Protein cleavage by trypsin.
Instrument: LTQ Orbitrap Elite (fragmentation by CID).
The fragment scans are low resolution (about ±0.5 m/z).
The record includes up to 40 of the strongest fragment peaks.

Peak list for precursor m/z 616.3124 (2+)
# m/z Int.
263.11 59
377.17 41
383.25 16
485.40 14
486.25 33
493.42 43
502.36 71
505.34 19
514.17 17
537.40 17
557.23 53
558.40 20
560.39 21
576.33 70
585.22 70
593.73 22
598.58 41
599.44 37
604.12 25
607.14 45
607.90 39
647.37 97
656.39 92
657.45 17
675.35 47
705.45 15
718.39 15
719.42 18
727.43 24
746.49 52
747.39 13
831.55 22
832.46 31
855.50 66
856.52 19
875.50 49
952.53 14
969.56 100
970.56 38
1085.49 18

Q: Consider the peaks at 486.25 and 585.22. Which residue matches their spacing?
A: Here the gap is 98.97, a match for valine (V) with its residue mass of 99.07.

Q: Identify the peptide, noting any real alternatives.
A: DLQEVSDNALK
Chance of being right: 99%

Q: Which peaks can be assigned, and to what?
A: y5 = 560.39; y6 = 647.37; y7 = 746.49; y8 = 875.50; y9^2 = 502.36; b4 = 486.25; b5 = 585.22; b10 = 1085.49; p-H2O^2 = 607.14; y7+i = 747.39

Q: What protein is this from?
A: Peptidoglycan synthase FtsI (ftsI, A0A9X8RFE5), residues 386 to 396; the same sequence is also encoded elsewhere (other genes: 5).

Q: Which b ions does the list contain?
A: b4, b5 and b10.